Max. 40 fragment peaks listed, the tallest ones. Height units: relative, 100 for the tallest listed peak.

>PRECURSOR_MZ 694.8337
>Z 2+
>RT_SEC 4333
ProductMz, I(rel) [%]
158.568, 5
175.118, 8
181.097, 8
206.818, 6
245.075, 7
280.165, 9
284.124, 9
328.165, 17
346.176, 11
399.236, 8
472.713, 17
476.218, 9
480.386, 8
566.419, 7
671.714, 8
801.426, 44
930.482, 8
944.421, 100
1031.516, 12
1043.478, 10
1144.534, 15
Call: FPTVPGAQDWDR
Confidence in the match: fairly confident
Molecular formula: C63H89N17O19 | Calculated monoisotopic mass: 1387.6521 Da | Matched intensity: 54% | Cleavages seen: 4 of 11 | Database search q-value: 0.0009 | Source protein: Extended synaptotagmin-1 (Esyt1, Q3U7R1) | Protein positions: 595-606 | Organism: Mus musculus | Neutral mass: 1387.653 Da
Peak labels:
y_1	175.118
b_3-18	328.165
b_3	346.176
y_8^2	472.713
y_8	944.421
y_9	1043.478
y_10	1144.534

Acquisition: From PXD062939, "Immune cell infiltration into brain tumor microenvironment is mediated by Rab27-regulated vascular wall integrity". The sample was obtained from Mus musculus. Conditions of this sample: genotype: Rab27a/b double heterozygous; time: 3 months of age. The proteins were cleaved with trypsin. The experiment used Orbitrap Fusion as its mass spectrometer.